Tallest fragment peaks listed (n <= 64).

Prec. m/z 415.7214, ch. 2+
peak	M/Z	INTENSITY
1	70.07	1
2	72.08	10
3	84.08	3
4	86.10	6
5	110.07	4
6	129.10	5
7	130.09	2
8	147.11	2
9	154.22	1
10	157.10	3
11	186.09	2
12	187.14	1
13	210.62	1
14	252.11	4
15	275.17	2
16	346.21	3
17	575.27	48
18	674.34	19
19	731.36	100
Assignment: VGVDNAGAK
Confidence in the match: confident, 99%
Modifications: none; Elemental formula: C34H59N11O13; Calculated mass: 829.4294 Da; Matched intensity: 92%; Bonds covered: 6 of 8; Source protein: Maltose/maltodextrin-binding periplasmic protein (malE, P0AEX9); Organism: Escherichia coli; Observed mass: 829.428 Da; Specificity: one end was not made by the enzyme
Ions assigned:
| m/z | ion |
|---|---|
| 731.36 | y8 |
| 575.27 | y6 |
| 674.34 | y7 |
| 72.08 | imm V |
| 129.10 | a2 |
| 84.08 | imm K-17 |
| 157.10 | b2 |
| 346.21 | y4 |
| 147.11 | y1 |
| 130.09 | y1-17 |
| 275.17 | y3 |
| 186.09 | int NA |

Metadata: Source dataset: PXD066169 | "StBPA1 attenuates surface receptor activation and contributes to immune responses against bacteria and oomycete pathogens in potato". The sample comes from Solanum tuberosum. Conditions of this sample: material: recombinant protein (GST-StBPA) in vitro kinase reaction; treatment: MBP-StBAK1 kinase domain. Digested with trypsin. Spectrometer: Q Exactive.